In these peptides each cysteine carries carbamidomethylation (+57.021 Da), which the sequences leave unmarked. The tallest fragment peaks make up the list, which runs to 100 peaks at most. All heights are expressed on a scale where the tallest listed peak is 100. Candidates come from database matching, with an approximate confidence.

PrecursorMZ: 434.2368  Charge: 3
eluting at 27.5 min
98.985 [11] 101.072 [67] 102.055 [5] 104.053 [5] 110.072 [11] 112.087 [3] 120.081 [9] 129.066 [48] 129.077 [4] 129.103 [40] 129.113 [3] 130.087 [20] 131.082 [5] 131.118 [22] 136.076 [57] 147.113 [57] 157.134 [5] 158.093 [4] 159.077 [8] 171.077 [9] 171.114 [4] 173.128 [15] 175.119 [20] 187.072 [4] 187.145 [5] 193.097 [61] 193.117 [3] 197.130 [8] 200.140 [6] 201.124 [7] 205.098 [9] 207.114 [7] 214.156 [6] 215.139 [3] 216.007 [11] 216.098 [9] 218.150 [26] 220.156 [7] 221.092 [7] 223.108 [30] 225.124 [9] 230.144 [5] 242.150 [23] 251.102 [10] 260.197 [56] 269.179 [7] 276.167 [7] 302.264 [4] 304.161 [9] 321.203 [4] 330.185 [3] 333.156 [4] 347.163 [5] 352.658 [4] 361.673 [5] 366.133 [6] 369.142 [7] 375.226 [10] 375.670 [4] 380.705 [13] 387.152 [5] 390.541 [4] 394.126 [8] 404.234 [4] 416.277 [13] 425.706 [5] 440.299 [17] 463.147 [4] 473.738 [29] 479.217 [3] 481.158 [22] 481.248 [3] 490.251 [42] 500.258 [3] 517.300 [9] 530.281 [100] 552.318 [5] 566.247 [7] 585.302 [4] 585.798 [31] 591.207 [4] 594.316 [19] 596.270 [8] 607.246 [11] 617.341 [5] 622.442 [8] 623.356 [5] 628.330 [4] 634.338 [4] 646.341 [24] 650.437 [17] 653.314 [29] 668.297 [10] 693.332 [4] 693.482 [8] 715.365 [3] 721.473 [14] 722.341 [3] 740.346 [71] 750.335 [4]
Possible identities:
  LQLGETAEQRR: near certain, 99%
Calculated monoisotopic mass: 1299.6895 Da
Matched intensity: 24%
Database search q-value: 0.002
From protein: Eukaryotic translation initiation factor 3 30 kDa subunit (Esi_0403_0019, D7G0I5)
Position in protein: 70-80
Neutral mass: 1299.689 Da
Order taken from the database: G4-E5, A7-E8, Q9-R10
Annotated peaks:
imm(Q)	101.072
imm(E)	102.055
imm(R-NH3)	112.087
imm(R)	129.113
y1-NH3	158.093
y1	175.119
a2	214.156
b2-NH3	225.124
y3++	230.144
b2	242.150
y5++	330.185
y6++	380.705
y8++	473.738
y9++	530.281
y10-H2O++	585.302
y10-NH3++	585.798
y10++	594.316

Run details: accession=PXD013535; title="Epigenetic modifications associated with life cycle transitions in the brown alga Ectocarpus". Organism: Ectocarpus siliculosus. Sample conditions: strain: Ec32; material: histones from isolated nuclei; extract: acid-extracted histones, SDS-PAGE gel band, protease digest. Protease: trypsin. These are HCD spectra acquired on Q Exactive HF-X.